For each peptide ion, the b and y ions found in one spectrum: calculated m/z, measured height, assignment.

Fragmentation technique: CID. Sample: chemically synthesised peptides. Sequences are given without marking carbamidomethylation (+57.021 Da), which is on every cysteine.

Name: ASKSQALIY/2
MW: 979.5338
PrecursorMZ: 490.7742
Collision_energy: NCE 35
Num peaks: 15
159.076 1 b2
182.081 44 y1
287.171 9 b3
295.165 31 y2
343.695 8 b7²⁺
400.237 69 b8²⁺
408.249 4 y3
455.256 1 y8²⁺
479.286 5 y4
502.262 6 b5
573.299 7 b6
686.383 56 b7
694.377 3 y6
799.467 100 b8
822.472 5 y7

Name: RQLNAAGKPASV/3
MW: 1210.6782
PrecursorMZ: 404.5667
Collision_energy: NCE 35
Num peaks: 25
118.086 3 y1
205.118 3 y2
256.651 11 b4²⁺
279.666 2 y6²⁺
285.167 1 b2
292.169 38 b5²⁺
315.184 21 y7²⁺
327.688 39 b6²⁺
350.703 9 y8²⁺
356.198 9 b7²⁺
373.208 6 y4
398.251 100 b3
420.246 4 b8²⁺
464.267 2 y10²⁺
468.772 5 b9²⁺
501.303 3 y5
504.291 4 b10²⁺
512.294 11 b4
547.807 45 b11²⁺
558.325 67 y6
583.331 19 b5
629.362 18 y7
654.368 3 b6
700.399 4 y8
711.390 2 b7

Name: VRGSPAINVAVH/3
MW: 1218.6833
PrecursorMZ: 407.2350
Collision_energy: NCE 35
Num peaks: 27
156.077 5 y1
157.103 2 b3²⁺
213.129 4 y4²⁺
249.145 12 b5²⁺
255.145 9 y2
256.177 3 b2
270.150 46 y5²⁺
284.664 29 b6²⁺
313.198 1 b3
326.182 94 y3
341.206 92 b7²⁺
362.211 3 y7²⁺
398.227 35 b8²⁺
400.230 3 b4
425.251 33 y4
447.761 92 b9²⁺
454.253 2 y9²⁺
482.764 2 y10²⁺
483.280 15 b10²⁺
497.283 2 b5
532.814 5 b11²⁺
539.294 100 y5
560.815 2 y11²⁺
568.320 83 b6
652.378 9 y6
681.404 21 b7
795.447 9 b8

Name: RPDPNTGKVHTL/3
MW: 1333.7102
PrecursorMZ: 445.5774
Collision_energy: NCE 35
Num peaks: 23
233.150 11 y2
254.161 13 b2
290.646 2 b5²⁺
327.700 3 y6²⁺
341.169 5 b6²⁺
369.188 100 b3
370.208 19 y3
378.224 4 y7²⁺
433.728 98 b8²⁺
435.246 1 y8²⁺
466.241 15 b4
469.277 4 y4
483.772 66 y9²⁺
541.285 3 y10²⁺
551.791 63 b10²⁺
580.284 13 b5
589.812 2 y11²⁺
597.372 3 y5
602.315 12 b11²⁺
654.393 7 y6
681.331 2 b6
738.353 4 b7
755.441 4 y7

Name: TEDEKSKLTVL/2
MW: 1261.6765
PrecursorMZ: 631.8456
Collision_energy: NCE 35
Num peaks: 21
231.170 51 y2
332.218 3 y3
346.124 23 b3
394.766 1 y7²⁺
445.302 3 y4
459.287 9 y8²⁺
466.240 5 b8²⁺
475.167 17 b4
516.800 78 y9²⁺
566.298 100 b10²⁺
573.397 10 y5
581.322 7 y10²⁺
603.262 10 b5
660.429 23 y6
690.294 9 b6
788.524 20 y7
818.389 12 b7
917.567 18 y8
931.473 27 b8
1032.594 43 y9
1131.589 3 b10

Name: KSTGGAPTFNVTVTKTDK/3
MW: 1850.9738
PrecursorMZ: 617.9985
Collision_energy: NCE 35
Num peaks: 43
216.134 2 b2
262.140 4 y2
317.182 1 b3
346.203 3 y6²⁺
350.685 1 b8²⁺
363.187 6 y3
374.203 2 b4
396.727 8 y7²⁺
424.219 2 b9²⁺
431.225 2 b5
446.261 6 y8²⁺
481.241 6 b10²⁺
491.282 5 y4
502.262 13 b6
503.282 11 y9²⁺
530.775 14 b11²⁺
576.817 6 y10²⁺
581.299 10 b12²⁺
592.330 23 y5
599.315 16 b7
627.340 2 y11²⁺
630.833 2 b13²⁺
675.867 9 y12²⁺
681.357 4 b14²⁺
691.398 27 y6
700.362 11 b8
711.385 6 y13²⁺
739.896 4 y14²⁺
745.404 5 b15²⁺
768.407 17 y15²⁺
792.446 50 y7
795.928 6 b16²⁺
818.931 30 y16²⁺
847.431 9 b9
853.441 39 b17²⁺
862.447 100 y17²⁺
891.515 10 y8
961.474 14 b10
1005.557 7 y9
1060.542 4 b11
1152.626 1 y10
1161.590 1 b12
1350.726 3 y12

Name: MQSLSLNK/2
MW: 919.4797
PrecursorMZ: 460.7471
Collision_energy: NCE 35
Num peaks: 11
260.106 33 b2
261.156 11 y2
347.138 6 b3
374.240 2 y3
395.227 5 y7²⁺
547.254 1 b5
574.356 11 y5
660.339 8 b6
661.388 100 y6
774.381 2 b7
789.446 13 y7